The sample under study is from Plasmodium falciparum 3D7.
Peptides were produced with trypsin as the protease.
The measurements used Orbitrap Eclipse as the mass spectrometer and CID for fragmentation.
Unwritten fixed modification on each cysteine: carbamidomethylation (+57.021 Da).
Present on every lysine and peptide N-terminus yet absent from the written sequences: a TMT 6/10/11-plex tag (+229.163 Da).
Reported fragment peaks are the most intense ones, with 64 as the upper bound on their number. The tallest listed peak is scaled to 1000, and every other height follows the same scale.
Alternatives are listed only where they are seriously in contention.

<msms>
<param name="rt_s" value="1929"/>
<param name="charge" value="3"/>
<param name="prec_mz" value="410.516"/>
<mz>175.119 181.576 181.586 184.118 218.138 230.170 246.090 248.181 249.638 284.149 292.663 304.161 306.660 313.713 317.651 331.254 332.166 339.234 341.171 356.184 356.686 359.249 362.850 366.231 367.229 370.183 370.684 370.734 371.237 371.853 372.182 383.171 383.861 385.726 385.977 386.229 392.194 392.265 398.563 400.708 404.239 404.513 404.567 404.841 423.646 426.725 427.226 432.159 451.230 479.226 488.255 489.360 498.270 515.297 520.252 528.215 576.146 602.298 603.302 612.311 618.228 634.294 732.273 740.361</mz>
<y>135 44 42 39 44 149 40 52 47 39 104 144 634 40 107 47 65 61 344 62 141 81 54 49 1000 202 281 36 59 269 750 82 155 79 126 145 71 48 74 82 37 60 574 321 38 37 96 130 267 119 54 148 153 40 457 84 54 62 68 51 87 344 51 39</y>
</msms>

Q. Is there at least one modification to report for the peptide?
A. Yes, namely phosphorylation on S4.

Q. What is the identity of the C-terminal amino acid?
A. Residue: arginine (R).

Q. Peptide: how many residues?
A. Residues: 7.

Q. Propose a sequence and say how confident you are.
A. HMNS[+79.9663]FER
Confidence in the match: 99%
Next best: none in contention

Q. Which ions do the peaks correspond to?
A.
m/z 367.229: b1
m/z 306.660: b3++
m/z 520.252: y4-H3PO4
m/z 341.171: b4-H3PO4++
m/z 634.294: y5-H3PO4
m/z 404.841: p-NH3+++
m/z 451.230: y3
m/z 498.270: b2
m/z 230.170: cleaved tag
m/z 304.161: y2
m/z 175.119: y1
m/z 432.159: y6++
m/z 479.226: b6-H3PO4++
m/z 317.651: y5-H3PO4++
m/z 618.228: y4
m/z 528.215: b6++
m/z 383.171: y6-H3PO4++
m/z 339.234: a1
m/z 404.513: p-H2O+++
m/z 732.273: y5
m/z 612.311: b3
m/z 249.638: b2++
m/z 246.090: int(MN)
m/z 184.118: b1++
m/z 423.646: y6-NH3++

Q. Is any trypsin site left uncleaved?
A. It has none.

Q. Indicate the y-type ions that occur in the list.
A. y1, y2, y3, y4, y5 and y6.

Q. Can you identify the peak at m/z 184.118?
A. The signal at m/z 184.118 is annotated b1++: the first residue (H), charge 2+.

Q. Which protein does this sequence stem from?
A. Uncharacterized protein (PF3D7_1451200, Q8IKW4), residues 619 to 625.